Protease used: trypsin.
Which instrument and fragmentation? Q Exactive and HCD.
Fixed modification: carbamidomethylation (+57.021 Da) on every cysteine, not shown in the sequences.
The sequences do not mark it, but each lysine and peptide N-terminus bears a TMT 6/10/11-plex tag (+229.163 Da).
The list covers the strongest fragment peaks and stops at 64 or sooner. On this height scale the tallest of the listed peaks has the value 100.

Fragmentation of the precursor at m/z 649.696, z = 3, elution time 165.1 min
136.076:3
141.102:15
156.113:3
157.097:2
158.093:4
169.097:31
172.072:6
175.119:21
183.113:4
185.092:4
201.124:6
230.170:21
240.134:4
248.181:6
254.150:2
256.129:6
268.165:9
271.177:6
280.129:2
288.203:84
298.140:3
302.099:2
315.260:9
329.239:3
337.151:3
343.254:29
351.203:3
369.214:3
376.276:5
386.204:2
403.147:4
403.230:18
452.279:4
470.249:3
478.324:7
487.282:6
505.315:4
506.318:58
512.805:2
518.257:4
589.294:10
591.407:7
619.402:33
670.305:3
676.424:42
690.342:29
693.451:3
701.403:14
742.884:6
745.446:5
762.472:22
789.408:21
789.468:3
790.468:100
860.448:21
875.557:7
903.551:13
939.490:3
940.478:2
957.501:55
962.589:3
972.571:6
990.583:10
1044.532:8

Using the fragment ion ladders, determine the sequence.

Precursor neutral mass is 1946.066 Da (m/z 649.696, charge state 3+).

y ladder, read from the C-terminal end, beginning with water plus a proton (19.018):
y1 175.119: +156.101 = R
y2 288.203: +113.084 = L/I
y3 403.230: +115.027 = D
y4 518.257: +115.027 = D
y5 589.294: +71.037 = A
y6 690.342: +101.048 = T
y7 789.408: +99.066 = V
y8 860.448: +71.040 = A
y9 957.501: +97.053 = P
y10 1044.532: +87.031 = S
Gap from the last y ion to MH+: 902.54 = a gap (residues unknown)

b-ion ladder, read starting at the N-terminus, from a single proton (1.007):
b1 343.254: +342.247 = L/I with the terminal +229.16
b2 506.318: +163.064 = Y
b3 619.402: +113.084 = L/I
b4 676.424: +57.022 = G
b5 790.468: +114.044 = N
b6 903.551: +113.083 = L/I
b7 990.583: +87.032 = S

Peptide matched to the spectrum: LYIGNLSPAVTADDLR, computed mass 1946.068 Da. These steps cannot tell L from I.

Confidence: high, 99%
What each peak is: Y immonium 136.076, int. PA-CO 141.102, int. SP-CO 157.097, y1-NH3 158.093, int. PA 169.097, int. GN 172.072, y1 175.119, int. LS-H2O 183.113, int. SP 185.092, int. LS 201.124, whole tag 230.170, int. SPA 256.129, int. PAV 268.165, y2-NH3 271.177, y2 288.203, int. ADD 302.099, a1 315.260, b1 343.254, int. LSPA 369.214, y3-NH3 386.204, int. TADD 403.147, y3 403.230, y9-H2O^2 470.249, a2 478.324, b2 506.318, y4 518.257, y5 589.294, a3 591.407, b3 619.402, b4 676.424, y6 690.342, a5 762.472, y7 789.408, b5 790.468, y8 860.448, a6 875.557, b6 903.551, y9-H2O 939.490, y9-NH3 940.478, y9 957.501, a7 962.589, b7-H2O 972.571, b7 990.583, y10 1044.532